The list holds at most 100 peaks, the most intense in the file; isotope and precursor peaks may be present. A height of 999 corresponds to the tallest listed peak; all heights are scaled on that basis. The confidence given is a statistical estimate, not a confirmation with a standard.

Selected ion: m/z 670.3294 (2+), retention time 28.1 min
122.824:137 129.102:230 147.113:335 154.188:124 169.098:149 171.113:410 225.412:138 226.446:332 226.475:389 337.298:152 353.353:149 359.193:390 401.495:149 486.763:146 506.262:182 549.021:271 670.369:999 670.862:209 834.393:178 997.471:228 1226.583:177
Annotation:
y1 +K	147.113
y3 +PD	359.193
y8	997.471
b2 +IG	171.113
b5 +ATY	506.262
b8 +AEQ	834.393
y1-18	129.102
Peptide: IGATYAEQFPDK
ID confidence: 0.99
Chemical formula: C61H90N14O20 | Calculated monoisotopic mass: 1338.6456 Da | Error: -1.0 ppm | Bonds covered: 6 of 11 | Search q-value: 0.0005 | Precursor neutral mass: 1338.644 Da

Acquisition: Sample details: organism: Mycobacterium smegmatis; material: cell lysate immunoprecipitate; treatment: anti-FLAG pull-down; time: 12 h growth. The peptides come from proteins digested with trypsin. Acquisition details: instrument orbitrap, fragmentation HCD.